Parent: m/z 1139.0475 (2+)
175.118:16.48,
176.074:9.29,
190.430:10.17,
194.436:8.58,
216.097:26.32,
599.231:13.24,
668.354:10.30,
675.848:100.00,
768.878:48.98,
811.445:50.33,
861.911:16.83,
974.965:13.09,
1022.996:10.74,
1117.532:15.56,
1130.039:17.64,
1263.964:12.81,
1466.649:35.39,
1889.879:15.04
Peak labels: y(1) 175.118, y(7) 811.445, y(12)++ 675.848, y(14)++ 768.878, y(16)++ 861.911, y(18)++ 974.965, b(2) 216.097, b(14) 1466.649, y(19)-NH3++ 1022.996, prec-H2O++ 1130.039, internal-PEADAD 599.231
Rank 1: TNIPEADADGRPNDFVGVYAR
Posterior probability: 90%
Modified residues: none; Molecular formula: C98H149N29O34; Error: -0.8 ppm; Bonds covered: 7 of 20; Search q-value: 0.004; Measured neutral mass: 2276.080 Da; Order not fixed by the main ion series: T1-N2, P4-E5, A6-D7, A8-D9, G10-D14, F15-A20

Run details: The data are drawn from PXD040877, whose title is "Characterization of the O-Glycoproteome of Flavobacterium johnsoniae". Sample source (organism): Flavobacterium johnsoniae UW101. Sample conditions: strain: UW101; extract: SDS-PAGE gel bands, trypsin digest. Protease used: trypsin. These spectra were measured on Orbitrap Fusion Lumos.